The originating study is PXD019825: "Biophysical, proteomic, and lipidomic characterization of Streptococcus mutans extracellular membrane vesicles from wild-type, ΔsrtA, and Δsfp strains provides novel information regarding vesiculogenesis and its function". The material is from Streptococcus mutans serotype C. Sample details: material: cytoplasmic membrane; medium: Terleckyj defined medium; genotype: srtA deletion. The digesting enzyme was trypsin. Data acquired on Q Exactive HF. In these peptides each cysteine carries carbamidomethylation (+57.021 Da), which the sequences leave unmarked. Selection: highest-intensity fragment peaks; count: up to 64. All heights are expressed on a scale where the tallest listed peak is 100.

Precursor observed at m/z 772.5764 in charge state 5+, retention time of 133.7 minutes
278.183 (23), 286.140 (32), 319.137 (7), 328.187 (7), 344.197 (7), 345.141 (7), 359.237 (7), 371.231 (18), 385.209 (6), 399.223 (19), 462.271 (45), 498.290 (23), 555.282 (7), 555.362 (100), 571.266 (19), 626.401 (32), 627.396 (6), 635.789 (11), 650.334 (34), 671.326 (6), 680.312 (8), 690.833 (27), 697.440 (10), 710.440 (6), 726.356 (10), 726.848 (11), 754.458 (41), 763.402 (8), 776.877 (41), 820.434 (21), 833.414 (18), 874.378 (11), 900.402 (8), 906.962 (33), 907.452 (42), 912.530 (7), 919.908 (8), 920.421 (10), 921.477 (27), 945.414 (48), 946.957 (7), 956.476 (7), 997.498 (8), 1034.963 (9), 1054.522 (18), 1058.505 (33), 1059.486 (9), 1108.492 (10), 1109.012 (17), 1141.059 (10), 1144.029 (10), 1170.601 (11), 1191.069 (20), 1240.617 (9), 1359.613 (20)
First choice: none found
Precursor neutral mass: 3857.846 Da